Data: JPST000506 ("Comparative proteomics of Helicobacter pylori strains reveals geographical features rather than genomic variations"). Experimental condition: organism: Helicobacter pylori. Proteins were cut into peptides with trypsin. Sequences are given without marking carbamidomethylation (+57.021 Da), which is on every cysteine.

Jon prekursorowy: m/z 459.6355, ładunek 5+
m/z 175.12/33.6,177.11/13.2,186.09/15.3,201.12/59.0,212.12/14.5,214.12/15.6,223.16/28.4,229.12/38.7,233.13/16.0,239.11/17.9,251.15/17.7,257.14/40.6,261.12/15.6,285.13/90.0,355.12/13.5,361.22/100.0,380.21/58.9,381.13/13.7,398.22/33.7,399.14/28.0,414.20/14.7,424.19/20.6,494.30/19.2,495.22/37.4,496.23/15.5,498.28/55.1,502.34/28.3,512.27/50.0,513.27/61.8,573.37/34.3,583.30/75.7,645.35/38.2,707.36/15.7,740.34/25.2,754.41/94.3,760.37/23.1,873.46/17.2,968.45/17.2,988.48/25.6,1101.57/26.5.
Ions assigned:
175.12  y1
186.09  int NA
201.12  int LD-CO
223.16  int HI-CO
229.12  int LD
239.11  int TH
251.15  int HI
257.14  a2
285.13  b2
361.22  y3
380.21  b3-H2O
381.13  int CTH-H2O
398.22  b3
399.14  int CTH
498.28  y4
512.27  b4
583.30  b5
645.35  y5
707.36  b18(3+)
760.37  y6
873.46  y7
988.48  y8
1101.57  y9
Assignment: HFLNAVCTHILDLDFHSVR
Posterior probability: 99%
Next best: none
Modifications: only the fixed ones; Chemical formula: C103H156N30O28S; Theoretical neutral mass: 2293.1426 Da; Precursor mass error: -0.6 ppm; Explained intensity: 66%; Bond coverage: 12 of 18; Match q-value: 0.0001